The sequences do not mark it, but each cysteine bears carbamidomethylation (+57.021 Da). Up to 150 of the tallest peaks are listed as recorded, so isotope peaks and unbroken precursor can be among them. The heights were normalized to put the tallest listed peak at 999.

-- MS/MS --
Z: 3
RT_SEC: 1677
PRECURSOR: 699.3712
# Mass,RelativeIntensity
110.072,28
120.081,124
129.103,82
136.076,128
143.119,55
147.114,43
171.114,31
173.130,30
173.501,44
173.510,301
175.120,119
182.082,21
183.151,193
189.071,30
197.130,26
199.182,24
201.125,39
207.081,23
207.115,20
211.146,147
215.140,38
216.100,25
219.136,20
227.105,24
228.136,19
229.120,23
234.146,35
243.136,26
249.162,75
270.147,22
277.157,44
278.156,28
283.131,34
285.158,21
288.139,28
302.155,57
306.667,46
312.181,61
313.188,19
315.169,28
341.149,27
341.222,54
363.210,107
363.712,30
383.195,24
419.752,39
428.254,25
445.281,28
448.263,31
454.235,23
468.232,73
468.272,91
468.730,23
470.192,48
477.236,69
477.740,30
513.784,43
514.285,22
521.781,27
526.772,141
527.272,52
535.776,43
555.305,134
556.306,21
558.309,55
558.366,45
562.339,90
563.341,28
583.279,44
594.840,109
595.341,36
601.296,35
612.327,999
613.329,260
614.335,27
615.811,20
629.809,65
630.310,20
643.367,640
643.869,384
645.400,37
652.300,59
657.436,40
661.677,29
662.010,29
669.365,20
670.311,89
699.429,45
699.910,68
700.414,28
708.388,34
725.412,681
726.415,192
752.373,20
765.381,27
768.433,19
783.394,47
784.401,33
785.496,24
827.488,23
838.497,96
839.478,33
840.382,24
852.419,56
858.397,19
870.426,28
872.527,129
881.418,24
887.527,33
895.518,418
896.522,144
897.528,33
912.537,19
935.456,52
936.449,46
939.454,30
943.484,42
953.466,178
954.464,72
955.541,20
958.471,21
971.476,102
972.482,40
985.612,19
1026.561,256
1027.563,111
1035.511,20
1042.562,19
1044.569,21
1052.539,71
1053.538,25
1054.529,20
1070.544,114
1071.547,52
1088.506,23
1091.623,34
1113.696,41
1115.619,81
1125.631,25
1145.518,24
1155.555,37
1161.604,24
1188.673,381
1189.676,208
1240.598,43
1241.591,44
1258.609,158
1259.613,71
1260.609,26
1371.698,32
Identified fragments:
175.120: y1 +R
312.181: y2 +H
468.272: y4 +GV
555.305: y5 +S
278.156: y5++
612.327: y6 +G
306.667: y6++
725.412: y7 +L
363.210: y7++
838.497: y8 +I
419.752: y8++
895.518: y9 +G
448.263: y9++
1026.561: y10 +M
513.784: y10++
1125.631: y11 +V
943.484: y18++
661.677: y19+++ +P
211.146: b2 +LP
454.235: b4 +EN
583.279: b5 +E
670.311: b6 +S
783.394: b7 +L
870.426: b8 +S
971.476: b9 +T
1070.544: b10 +V
1258.609: b12 +MG
1371.698: b13 +I
708.388: y7-NH3
652.300: b6-H2O
765.381: b7-H2O
852.419: b8-H2O
953.466: b9-H2O
1052.539: b10-H2O
1240.598: b12-H2O
1241.591: b12-NH3
183.151: a2
143.119: internal-GI-CO
171.114: internal-GI
173.130: internal-SL-CO
189.071: internal-MG
201.125: internal-SL
227.105: internal-PE
288.139: internal-VMG
302.155: internal-MGI
315.169: internal-LGSG
341.149: internal-PEN
341.222: internal-GILG
470.192: internal-PENE
110.072: immonium H
363.712: y7++ M+1
514.285: y10++ M+1
556.306: y5 M+1
613.329: y6 M+1
614.335: y6 M+2
662.010: y19+++ M+1
726.415: y7 M+1
784.401: b7 M+1
896.522: y9 M+1
897.528: y9 M+2
954.464: b9-H2O M+1
972.482: b9 M+1
1027.563: y10 M+1
1053.538: b10-H2O M+1
1071.547: b10 M+1
1259.613: b12 M+1
1260.609: b12 M+2
Best match: LPENESLSTVMGILGSGVHR (confidence 0.85); alternatively PLENESLSTVMGILGSGVHR (confidence 0.10)
These differ by one swap of neighbours.
Formula: C89H150N26O30S
Precursor mass error: +8.9 ppm
Measured neutral mass: 2095.092 Da
Residues whose order the peaks leave open: E3-N4, G17-V18
Further peaks fit a co-eluting peptide: LPPGFEIVQALSK, charge 2, m/z 699.91; its peaks: y1 147.114, y2 234.146, y6 645.400, y8 887.527, y10 1091.623, y11 1188.673

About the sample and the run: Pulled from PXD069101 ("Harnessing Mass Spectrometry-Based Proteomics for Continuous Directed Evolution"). The sample originates from Saccharomyces cerevisiae. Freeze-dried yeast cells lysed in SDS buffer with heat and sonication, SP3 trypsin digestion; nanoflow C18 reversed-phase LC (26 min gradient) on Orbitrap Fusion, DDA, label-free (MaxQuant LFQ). Sample conditions: method: nano C18 LC, Orbitrap Fusion DDA, label-free. Peptides were generated by digestion with trypsin. MS2 fragmentation method: HCD.